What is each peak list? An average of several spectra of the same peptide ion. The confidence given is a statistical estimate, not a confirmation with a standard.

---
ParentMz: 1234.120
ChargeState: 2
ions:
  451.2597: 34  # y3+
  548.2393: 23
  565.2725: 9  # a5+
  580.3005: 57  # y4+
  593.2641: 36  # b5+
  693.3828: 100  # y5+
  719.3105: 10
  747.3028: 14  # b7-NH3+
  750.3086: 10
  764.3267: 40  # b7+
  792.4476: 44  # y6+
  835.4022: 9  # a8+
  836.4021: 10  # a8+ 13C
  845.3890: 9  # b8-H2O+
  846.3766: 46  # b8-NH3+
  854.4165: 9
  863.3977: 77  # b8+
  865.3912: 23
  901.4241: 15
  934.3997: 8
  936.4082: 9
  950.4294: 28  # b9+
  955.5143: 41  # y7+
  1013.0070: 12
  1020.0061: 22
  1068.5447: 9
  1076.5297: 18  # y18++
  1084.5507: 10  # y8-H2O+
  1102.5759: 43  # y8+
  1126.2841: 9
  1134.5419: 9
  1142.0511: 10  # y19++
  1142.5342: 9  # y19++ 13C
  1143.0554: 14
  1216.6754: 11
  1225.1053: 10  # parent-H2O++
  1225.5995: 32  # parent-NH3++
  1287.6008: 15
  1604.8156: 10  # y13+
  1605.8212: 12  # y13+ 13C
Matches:
- ALMNYGNVSSNTIFYVLEYLR	very high, 99%
Modifications: none
Theoretical neutral mass: 2466.2253 Da
Order taken from the database: A1-L2, N4-Y5, G6-N7, S10-I13, Y19-R21

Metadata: The sample was sourced from Zea mays. Fragmentation technique: CID.